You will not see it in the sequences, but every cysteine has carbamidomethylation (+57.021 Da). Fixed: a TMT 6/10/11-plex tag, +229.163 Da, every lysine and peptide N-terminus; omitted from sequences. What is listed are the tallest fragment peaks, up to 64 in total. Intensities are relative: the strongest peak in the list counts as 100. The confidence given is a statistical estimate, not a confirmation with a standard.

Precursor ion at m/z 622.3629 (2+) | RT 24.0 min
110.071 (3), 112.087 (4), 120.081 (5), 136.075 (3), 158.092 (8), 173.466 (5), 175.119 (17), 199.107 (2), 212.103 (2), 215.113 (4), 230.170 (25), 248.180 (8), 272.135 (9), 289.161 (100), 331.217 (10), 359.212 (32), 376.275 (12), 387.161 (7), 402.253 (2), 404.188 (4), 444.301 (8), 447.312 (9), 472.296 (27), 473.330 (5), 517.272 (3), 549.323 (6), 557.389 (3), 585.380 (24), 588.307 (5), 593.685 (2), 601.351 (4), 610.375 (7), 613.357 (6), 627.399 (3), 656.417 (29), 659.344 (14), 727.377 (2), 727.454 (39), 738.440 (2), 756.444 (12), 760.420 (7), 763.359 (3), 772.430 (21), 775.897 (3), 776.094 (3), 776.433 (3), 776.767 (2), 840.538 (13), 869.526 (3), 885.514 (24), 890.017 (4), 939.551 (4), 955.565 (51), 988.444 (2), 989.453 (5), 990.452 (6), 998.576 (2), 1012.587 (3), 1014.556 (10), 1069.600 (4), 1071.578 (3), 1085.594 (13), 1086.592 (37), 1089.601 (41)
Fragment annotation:
m/z 175.12: y1 +R
m/z 289.16: y3 +GG
m/z 404.19: y4 +D
m/z 517.27: y5 +I
m/z 588.31: y6 +A
m/z 659.34: y7 +A
m/z 772.43: y8 +I
m/z 885.51: y9 +I
m/z 359.21: b1 +E
m/z 472.30: b2 +I
m/z 585.38: b3 +I
m/z 656.42: b4 +A
m/z 727.45: b5 +A
m/z 840.54: b6 +I
m/z 955.57: b7 +D
m/z 1012.59: b8 +G
m/z 1069.60: b9 +G
m/z 158.09: y1-17
m/z 215.11: y2-17
m/z 272.14: y3-17
m/z 387.16: y4-17
m/z 331.22: a1
m/z 444.30: a2
m/z 557.39: a3
m/z 613.36: precursor-18(2+)
m/z 112.09: immonium R-17
m/z 230.17: intact tag
Suggested sequence: EIIAAIDGGR
Confidence in the match: near certain
Modifications: only the fixed ones; Calculated mass: 1242.7135 Da; Mass error: -1.8 ppm; Explained intensity: 67%; Backbone bonds with an ion: 9 of 9; Species: Chaetomium thermophilum; Observed mass: 1242.711 Da; Residues the ladder does not order: none

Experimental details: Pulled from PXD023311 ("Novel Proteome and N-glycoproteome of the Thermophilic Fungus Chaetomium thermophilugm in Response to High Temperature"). Sample organism: Thermochaetoides thermophila. Recorded for this sample: strain: CGMCC 3.17990; material: mycelium; medium: CCM medium; time: 3 days growth; temperature: 30, 50 and 55 °C mixed in one TMT set; fraction: 18. Protein cleavage by trypsin. Instrument: Q Exactive Plus; fragmentation: HCD.